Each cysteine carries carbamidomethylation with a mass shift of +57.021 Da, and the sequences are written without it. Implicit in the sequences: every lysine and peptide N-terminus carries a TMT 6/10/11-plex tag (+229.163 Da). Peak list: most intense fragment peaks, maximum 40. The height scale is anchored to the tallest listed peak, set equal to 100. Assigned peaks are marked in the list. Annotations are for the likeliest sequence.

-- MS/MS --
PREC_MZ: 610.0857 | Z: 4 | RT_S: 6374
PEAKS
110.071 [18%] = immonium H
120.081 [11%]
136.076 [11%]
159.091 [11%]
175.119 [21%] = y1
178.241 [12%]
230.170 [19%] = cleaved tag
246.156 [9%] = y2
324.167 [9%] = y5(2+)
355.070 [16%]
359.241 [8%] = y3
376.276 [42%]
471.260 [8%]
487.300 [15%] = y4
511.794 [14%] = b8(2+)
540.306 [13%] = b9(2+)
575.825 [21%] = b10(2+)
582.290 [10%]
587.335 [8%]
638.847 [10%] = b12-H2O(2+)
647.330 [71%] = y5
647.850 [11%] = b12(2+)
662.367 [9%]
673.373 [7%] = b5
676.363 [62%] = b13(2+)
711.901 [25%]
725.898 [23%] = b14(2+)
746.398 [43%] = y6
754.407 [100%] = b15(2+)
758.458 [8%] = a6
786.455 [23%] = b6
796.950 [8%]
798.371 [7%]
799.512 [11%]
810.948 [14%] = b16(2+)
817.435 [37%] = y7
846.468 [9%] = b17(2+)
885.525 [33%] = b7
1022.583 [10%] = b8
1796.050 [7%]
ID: AGESVLVHGASGGVGLAVCQIAR (firm)
Theoretical neutral mass: 2436.3110 Da
Precursor mass error: +1.1 ppm
Explained intensity: 75%
Bond coverage: 17 of 22
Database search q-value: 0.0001
Protein match: Enoyl reductase (ER) domain-containing protein (CRYZ, A0ABI7XTE9)
Protein positions: 169-191
Taxon: Felis catus
Observed mass: 2436.314 Da
Residues the ladder does not order: A1-V5, S11-G12

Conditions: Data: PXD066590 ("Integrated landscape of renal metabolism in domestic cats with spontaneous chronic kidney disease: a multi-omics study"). Biological source: Felis catus. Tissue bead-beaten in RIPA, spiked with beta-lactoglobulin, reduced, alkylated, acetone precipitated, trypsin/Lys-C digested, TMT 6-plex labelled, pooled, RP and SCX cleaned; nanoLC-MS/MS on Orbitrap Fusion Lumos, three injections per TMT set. The peptides come from proteins digested with trypsin. MS instrument: Orbitrap Fusion Lumos.